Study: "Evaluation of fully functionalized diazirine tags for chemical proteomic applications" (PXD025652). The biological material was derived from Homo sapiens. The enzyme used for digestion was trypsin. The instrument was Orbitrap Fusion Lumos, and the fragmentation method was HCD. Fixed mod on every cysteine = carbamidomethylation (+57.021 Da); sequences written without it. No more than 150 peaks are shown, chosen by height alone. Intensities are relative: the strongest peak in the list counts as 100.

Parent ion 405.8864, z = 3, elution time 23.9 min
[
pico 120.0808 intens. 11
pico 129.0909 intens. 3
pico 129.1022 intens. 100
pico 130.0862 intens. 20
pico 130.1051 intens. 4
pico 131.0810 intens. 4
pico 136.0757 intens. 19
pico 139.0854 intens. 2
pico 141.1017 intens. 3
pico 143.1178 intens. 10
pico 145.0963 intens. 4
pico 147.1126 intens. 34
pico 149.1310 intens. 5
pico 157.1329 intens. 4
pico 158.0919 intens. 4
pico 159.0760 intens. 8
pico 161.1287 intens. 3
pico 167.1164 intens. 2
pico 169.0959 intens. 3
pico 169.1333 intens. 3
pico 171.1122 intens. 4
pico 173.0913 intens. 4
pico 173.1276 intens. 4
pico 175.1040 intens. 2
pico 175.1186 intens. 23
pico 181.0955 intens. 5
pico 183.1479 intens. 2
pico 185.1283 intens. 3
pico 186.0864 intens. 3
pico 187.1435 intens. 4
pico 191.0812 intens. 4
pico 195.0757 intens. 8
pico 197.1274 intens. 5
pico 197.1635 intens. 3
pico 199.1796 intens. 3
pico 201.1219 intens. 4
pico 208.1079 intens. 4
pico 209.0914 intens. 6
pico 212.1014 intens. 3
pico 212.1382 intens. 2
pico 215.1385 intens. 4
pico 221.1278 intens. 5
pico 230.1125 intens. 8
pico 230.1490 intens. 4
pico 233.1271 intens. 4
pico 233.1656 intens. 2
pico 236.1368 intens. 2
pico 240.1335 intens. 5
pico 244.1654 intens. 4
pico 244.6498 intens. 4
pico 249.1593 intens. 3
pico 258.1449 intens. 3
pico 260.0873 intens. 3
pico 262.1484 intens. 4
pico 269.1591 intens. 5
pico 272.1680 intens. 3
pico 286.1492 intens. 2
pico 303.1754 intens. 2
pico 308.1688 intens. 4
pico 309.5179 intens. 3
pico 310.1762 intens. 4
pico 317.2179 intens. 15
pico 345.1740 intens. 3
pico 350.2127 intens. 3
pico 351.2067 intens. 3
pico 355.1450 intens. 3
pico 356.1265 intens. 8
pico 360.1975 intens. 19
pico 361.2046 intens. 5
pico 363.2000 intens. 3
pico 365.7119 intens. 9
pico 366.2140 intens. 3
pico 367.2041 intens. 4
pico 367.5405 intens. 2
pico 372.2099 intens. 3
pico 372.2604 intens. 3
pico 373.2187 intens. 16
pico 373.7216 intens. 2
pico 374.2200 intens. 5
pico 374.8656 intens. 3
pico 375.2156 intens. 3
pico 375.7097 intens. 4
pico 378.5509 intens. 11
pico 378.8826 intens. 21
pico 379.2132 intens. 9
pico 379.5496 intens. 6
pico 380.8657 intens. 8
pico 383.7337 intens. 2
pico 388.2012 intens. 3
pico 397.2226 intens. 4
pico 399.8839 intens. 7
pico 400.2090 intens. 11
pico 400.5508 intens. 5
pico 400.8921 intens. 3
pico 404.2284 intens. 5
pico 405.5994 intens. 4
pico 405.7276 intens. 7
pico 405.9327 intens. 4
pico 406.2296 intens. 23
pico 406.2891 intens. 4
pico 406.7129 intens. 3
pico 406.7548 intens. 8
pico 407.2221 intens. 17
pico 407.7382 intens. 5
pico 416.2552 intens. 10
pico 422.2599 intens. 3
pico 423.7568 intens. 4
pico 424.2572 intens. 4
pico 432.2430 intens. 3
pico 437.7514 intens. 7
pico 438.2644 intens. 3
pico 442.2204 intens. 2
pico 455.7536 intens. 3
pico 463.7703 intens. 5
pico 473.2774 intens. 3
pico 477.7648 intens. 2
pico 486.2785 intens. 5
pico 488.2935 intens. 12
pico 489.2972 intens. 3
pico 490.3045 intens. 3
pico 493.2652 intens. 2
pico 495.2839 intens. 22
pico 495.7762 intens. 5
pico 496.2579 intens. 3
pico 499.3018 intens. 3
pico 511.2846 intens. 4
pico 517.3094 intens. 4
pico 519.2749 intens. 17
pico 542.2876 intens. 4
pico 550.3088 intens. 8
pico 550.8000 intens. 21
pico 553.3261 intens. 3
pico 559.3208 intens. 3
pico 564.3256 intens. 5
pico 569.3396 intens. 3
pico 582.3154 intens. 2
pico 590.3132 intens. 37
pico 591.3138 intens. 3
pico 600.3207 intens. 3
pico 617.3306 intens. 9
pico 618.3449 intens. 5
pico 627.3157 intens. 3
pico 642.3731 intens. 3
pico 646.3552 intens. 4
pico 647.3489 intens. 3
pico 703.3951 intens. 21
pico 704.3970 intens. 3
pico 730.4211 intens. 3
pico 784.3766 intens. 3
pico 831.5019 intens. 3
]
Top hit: QPM(+15.99)ILEKGQR (almost certain)
Formula: C51H90N16O16S
Calculated mass: 1214.6441 Da
Precursor mass error: -5.6 ppm
Explained intensity: 16%
Protein: Elongation factor Tu, mitochondrial (TUFM, P49411)
Position in protein: 415-424
Species: Homo sapiens
Order not fixed by the main ion series: none
Peak identities: 175.12 y1+ | 303.18 y2+ | 360.20 y3+ | 488.29 y4+ | 244.65 y4++ | 617.33 y5+ | 730.42 y6+ | 365.71 y6++ | 422.26 y7++ | 495.78 y8++ | 363.20 y9+++ | 158.09 y1-NH3+ | 286.15 y2-NH3+ | 236.14 y4-NH3++ | 463.77 y8-CH4SO++ | 208.11 b2-H2O+ | 209.09 b2-NH3+ | 355.15 b3-H2O+ | 356.13 b3-NH3+ | 399.88 p-H2O+++ | 400.21 p-NH3+++ | 361.20 y3+ 13C | 366.21 y6++ 13C | 489.30 y4+ 13C